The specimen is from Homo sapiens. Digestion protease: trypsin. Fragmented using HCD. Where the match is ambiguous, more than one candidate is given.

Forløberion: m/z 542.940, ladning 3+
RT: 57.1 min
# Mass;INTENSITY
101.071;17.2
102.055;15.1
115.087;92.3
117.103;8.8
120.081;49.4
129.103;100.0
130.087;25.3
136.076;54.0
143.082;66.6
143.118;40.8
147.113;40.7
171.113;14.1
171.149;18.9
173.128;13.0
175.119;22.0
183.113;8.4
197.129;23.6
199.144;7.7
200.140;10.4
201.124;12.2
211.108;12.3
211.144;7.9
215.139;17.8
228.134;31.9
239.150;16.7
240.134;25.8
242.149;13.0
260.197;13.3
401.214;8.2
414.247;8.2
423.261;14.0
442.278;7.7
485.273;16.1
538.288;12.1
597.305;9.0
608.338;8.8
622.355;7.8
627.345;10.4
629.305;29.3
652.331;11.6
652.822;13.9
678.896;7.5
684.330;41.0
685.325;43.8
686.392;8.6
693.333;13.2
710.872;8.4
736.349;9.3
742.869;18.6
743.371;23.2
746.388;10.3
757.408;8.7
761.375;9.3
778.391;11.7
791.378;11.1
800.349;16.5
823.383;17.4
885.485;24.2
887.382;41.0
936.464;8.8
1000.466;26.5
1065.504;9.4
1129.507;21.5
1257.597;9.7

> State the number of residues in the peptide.
14 residues long.

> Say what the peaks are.
| m/z | ion |
|---|---|
| 101.071 | imm. Q |
| 102.055 | imm. E |
| 115.087 | a2 |
| 129.103 | y1-H2O |
| 130.087 | y1-NH3 |
| 136.076 | imm. Y |
| 143.082 | b2 |
| 143.118 | internal AV-CO |
| 147.113 | y1 |
| 171.113 | internal AV |
| 173.128 | internal LS-CO |
| 183.113 | internal LS-H2O |
| 200.140 | internal VQ-CO |
| 201.124 | internal LS |
| 228.134 | internal VQ |
| 242.149 | b3 |
| 260.197 | y2 |
| 423.261 | y3 |
| 485.273 | internal VQKE |
| 538.288 | y4 |
| 597.305 | y10-CH4SO²⁺ |
| 627.345 | b6 |
| 629.305 | y10²⁺ |
| 684.330 | y11-H2O²⁺ |
| 685.325 | y5 |
| 693.333 | y11²⁺ |
| 710.872 | y12-CH4SO²⁺ |
| 736.349 | y6-CH4SO |
| 742.869 | y12²⁺ |
| 743.371 | y12²⁺+i |
| 746.388 | y13-CH4SO²⁺ |
| 778.391 | y13²⁺ |
| 800.349 | y6 |
| 823.383 | y7-CH4SO |
| 887.382 | y7 |
| 936.464 | y8-CH4SO |
| 1000.466 | y8 |
| 1065.504 | y9-CH4SO |
| 1129.507 | y9 |
| 1257.597 | y10 |

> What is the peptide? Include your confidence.
  AAVQKELSDM(ox)DYLK (99%)

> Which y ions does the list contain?
y1, y2, y3, y4, y5, y6, y7, y8, y9, y10, y11, y12 and y13.

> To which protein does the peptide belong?
Probable RNA-binding protein 19 (RBM19, Q9Y4C8), residues 199 to 212.